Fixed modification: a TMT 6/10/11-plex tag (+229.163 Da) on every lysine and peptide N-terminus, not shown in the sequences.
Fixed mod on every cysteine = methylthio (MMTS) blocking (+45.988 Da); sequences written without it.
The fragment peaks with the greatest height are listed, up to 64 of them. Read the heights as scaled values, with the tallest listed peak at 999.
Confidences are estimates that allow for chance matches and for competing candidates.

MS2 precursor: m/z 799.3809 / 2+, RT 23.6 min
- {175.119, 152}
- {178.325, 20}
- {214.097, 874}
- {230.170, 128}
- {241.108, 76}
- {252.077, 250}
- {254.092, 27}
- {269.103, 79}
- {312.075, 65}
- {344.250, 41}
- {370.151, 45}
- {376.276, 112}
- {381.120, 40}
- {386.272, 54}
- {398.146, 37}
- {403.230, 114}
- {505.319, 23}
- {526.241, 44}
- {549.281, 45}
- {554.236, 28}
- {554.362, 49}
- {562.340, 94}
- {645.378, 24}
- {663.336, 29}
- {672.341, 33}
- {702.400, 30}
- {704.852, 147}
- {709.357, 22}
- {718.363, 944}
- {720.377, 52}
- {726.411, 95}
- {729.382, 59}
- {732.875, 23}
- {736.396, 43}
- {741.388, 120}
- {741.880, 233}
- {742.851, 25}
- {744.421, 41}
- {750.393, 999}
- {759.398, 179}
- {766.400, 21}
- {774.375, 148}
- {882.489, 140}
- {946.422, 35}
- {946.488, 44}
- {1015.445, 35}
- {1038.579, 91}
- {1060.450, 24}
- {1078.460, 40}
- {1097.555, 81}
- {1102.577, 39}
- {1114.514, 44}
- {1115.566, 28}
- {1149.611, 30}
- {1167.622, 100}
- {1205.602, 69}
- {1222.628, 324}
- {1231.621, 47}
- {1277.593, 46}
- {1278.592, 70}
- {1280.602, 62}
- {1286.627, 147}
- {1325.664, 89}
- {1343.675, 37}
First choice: RVS[+79.9663]GDGAQDLDR 99%
Precursor mass error: +0.8 ppm
Matched intensity: 29%
From protein: Insulin receptor substrate 2 (Irs2, P81122)
Precursor neutral mass: 1596.747 Da
Peaks accounted for: {"750.393": "parent-H3PO4²⁺", "175.119": "y1", "774.375": "y7", "230.170": "whole tag", "403.230": "y3", "726.411": "b5-H3PO4", "1325.664": "b11-H3PO4", "1097.555": "b9-H3PO4", "386.272": "b1", "554.362": "b3-H3PO4", "549.281": "b9-H3PO4²⁺", "1114.514": "y11-H3PO4", "946.422": "y9", "1015.445": "y10-H3PO4", "663.336": "b11-H3PO4²⁺", "709.357": "b4"}

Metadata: The sample under study is from Mus musculus. Conditions of this sample: strain: C57BL/6J; material: quadriceps muscle; extract: TiO2 phosphopeptide enrichment (acetyl-lysine flow-through); sex: female; mixed groups: young, aged, aged + Corylin, pooled reference. Digestion of the proteins employed trypsin. Instrument used: Orbitrap Fusion Lumos.